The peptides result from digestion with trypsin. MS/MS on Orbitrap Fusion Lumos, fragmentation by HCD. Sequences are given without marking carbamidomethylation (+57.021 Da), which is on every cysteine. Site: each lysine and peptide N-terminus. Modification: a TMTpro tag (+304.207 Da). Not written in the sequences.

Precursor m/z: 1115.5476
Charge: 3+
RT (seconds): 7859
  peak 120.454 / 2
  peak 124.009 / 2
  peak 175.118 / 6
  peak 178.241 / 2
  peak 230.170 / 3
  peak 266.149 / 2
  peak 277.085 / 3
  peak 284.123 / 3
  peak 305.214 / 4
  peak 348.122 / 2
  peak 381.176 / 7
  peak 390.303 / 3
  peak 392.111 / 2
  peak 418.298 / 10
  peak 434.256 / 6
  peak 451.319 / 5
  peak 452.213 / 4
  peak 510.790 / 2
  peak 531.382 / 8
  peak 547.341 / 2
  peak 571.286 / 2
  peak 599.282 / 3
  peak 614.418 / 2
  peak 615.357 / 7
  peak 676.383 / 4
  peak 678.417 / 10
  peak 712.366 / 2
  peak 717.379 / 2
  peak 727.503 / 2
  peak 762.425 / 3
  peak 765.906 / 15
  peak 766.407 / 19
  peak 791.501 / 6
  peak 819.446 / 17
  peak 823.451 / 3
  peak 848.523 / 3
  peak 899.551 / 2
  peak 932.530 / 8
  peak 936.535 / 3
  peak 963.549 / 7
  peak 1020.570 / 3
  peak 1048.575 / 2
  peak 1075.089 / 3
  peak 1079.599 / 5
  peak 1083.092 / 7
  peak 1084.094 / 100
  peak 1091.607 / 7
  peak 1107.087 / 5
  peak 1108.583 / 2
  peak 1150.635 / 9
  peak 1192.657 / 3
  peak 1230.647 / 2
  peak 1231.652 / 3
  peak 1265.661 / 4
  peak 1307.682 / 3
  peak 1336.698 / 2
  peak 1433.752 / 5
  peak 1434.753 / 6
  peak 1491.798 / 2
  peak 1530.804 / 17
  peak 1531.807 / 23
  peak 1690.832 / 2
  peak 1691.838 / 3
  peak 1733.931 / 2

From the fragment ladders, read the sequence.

The precursor at m/z 1115.5476 with charge 3+ has a neutral mass of 3343.621 Da.

Stepping through the y ions from the C-terminus, beginning from water plus a proton (19.018):
y1 175.118: +156.100 = R
y 615.357: +440.239 = residues not identified by this step
y 762.425: +147.068 = F
y 819.446: +57.021 = G
y 932.530: +113.084 = L/I
y 1079.599: +147.069 = F
y 1150.635: +71.036 = A
y 1265.661: +115.026 = D
y 1336.698: +71.037 = A
y 1433.752: +97.054 = P
y 1530.804: +97.052 = P
y 1690.832: +160.028 = C(+57.02)
From the end of the y ladder to the whole peptide (MH+): 1653.80 = residues not identified by this step

b series read N-terminus first; origin at a proton (1.007):
b1 418.298: +417.291 = L/I with the terminal +304.21
b2 531.382: +113.084 = L/I
b3 678.417: +147.035 = M(+15.99)
b4 791.501: +113.084 = L/I
b5 848.523: +57.022 = G
b6 963.549: +115.026 = D
b7 1020.570: +57.021 = G
b8 1091.607: +71.037 = A
b9 1192.657: +101.050 = T
b10 1307.682: +115.025 = D

b 1307.682 plus y 1690.832 differs from the neutral mass plus two protons by 347.12 = residues not identified by this step

From these steps alone: LLM[+15.9949]LGDGATD<gap 347.12>CPPADAFLGF<gap 440.239>R. Each L may be isoleucine.

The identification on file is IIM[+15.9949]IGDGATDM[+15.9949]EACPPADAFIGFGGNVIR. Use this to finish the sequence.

347.12 = M[+15.9949]EA (calculated 347.115)
440.239 = GGNVI (calculated 440.238)
Whole peptide: calculated 3343.621 Da, measured 3343.621.

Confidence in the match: 99%
Fragment matches: 175.118 y1 | 266.149 int PPA | 284.123 int PAD | 305.214 tag ion | 348.122 int M[+15.9949]EA | 381.176 int PPAD | 390.303 a1 | 392.111 int DM[+15.9949]E | 418.298 b1 | 452.213 int PPADA | 531.382 b2 | 599.282 int PPADAF | 614.418 b3-CH4SO | 615.357 y6 | 678.417 b3 | 717.379 y14++ | 727.503 b4-CH4SO | 762.425 y7 | 765.906 y15++ | 766.407 y15++ iso1 | 791.501 b4 | 819.446 y8 | 848.523 b5 | 899.551 b6-CH4SO | 932.530 y9 | 963.549 b6 | 1020.570 b7 | 1079.599 y10 | 1091.607 b8 | 1150.635 y11 | 1192.657 b9 | 1265.661 y12 | 1307.682 b10 | 1336.698 y13 | 1433.752 y14 | 1434.753 y14 iso1 | 1530.804 y15 | 1531.807 y15 iso1 | 1690.832 y16 | 1691.838 y16 iso1